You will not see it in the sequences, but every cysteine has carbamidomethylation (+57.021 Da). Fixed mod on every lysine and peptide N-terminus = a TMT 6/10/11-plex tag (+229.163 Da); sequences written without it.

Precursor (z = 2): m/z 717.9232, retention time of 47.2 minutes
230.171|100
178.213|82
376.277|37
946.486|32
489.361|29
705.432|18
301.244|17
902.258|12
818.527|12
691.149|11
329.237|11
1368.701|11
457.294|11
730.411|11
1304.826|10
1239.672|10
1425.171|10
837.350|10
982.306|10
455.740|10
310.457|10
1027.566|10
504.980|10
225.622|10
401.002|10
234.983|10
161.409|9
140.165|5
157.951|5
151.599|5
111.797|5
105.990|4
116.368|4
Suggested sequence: VQCLTDIK
Match confidence: 0.99
Formula: C57[13C]8H113N13[15N]2O18S
Theoretical neutral mass: 1433.8318 Da
Error: +0.0 ppm
Bonds covered: 6 of 7
Source protein: Phosphatidate phosphatase LPIN1 (Lpin1, Q91ZP3)
Protein positions: 811-818
Species: Mus musculus
Measured neutral mass: 1433.832 Da
Order not shown by the fragments: T5-D6
Peak labels:
376.277  y1
489.361  y2
705.432  y4
818.527  y5
329.237  b1
457.294  b2
730.411  b4
946.486  b6
301.244  a1
230.171  cleaved tag

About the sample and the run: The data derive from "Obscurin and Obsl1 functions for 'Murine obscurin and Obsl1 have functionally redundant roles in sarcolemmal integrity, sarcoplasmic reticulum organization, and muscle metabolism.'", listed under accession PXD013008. The material is from Mus musculus. Proteolytic enzyme: trypsin. The instrument in this experiment was LTQ Orbitrap Elite; ions were fragmented by HCD.